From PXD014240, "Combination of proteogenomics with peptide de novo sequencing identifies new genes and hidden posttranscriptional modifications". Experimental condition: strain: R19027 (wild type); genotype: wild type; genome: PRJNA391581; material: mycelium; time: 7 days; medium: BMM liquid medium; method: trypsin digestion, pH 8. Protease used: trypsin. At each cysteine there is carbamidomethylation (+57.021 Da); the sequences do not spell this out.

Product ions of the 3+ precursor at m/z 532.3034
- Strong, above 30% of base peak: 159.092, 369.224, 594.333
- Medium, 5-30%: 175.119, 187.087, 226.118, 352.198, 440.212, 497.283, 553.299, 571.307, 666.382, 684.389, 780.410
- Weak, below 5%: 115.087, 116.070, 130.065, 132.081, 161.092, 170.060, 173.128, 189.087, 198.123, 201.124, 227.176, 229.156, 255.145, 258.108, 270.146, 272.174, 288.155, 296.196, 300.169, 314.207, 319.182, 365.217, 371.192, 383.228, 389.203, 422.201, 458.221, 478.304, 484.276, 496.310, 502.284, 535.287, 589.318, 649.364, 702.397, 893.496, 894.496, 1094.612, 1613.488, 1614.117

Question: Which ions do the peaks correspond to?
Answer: 175.119 is y1 +R | 272.174 is y2 +P | 369.224 is y3 +P | 497.283 is y4 +Q | 594.333 is y5 +P | 780.410 is y6 +W | 893.496 is y7 +I | 189.087 is b2 +TS | 389.203 is b4 +SL | 502.284 is b5 +L | 589.318 is b6 +S | 702.397 is b7 +L | 255.145 is y2-NH3 | 352.198 is y3-NH3 | 258.108 is b3-H2O | 371.192 is b4-H2O | 484.276 is b5-H2O | 571.307 is b6-H2O | 684.389 is b7-H2O | 161.092 is a2 | 173.128 is SL-CO internal | 198.123 is PQ-CO internal | 201.124 is SL internal | 226.118 is PQ internal | 227.176 is LL internal | 270.146 is SSL-H2O internal | 288.155 is SSL internal | 296.196 is SLL-H2O internal | 300.169 is IW internal | 314.207 is SLL internal | 159.092 is imm. W

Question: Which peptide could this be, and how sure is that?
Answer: TSSLLSLIWPQPPR - confident

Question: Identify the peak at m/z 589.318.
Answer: Ion b6 is the peak at m/z 589.318: the first 6 residues (TSSLLS), charge 1+.